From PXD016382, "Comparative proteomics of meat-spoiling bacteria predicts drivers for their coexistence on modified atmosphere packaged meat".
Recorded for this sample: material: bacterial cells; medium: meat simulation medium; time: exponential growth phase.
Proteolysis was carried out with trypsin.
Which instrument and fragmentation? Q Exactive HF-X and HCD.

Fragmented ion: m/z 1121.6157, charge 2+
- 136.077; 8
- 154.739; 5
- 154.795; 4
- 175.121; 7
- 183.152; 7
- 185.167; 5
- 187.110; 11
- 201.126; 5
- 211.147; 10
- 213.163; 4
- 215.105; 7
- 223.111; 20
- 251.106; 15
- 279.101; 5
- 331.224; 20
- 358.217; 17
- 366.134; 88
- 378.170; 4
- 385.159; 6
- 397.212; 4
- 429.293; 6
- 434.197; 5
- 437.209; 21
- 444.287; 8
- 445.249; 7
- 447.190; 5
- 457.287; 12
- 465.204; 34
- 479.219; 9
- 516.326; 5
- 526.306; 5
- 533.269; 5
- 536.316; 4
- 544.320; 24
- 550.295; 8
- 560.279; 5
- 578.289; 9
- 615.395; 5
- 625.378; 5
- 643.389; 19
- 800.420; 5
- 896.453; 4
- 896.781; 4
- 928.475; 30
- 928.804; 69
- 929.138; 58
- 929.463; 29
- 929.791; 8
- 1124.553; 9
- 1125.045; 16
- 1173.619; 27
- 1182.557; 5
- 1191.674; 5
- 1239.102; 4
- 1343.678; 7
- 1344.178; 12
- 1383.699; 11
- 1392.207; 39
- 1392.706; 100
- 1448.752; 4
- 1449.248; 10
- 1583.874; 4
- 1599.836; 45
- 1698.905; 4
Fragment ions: 175.12 y_1 | 187.11 b_2 | 358.22 y_3-NH3 | 457.29 y_4-NH3 | 516.33 a_5 | 526.31 b_5-H2O | 544.32 b_5 | 615.40 a_6 | 625.38 b_6-H2O | 643.39 b_6 | 800.42 y_15²⁺ | 1173.62 y_11 | 1599.84 y_15 | 1698.91 y_16
Match: VSPLFVPESIPNMVSGNVSLR, probability 0.90
Molecular formula: C100H164N26O30S; Precursor error: +15.2 ppm; Intensity explained: 20%; Cleavages seen: 5 of 20; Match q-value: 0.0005; Residues whose order the peaks leave open: V1-S2, P3-F5, P7-I10, P11-L20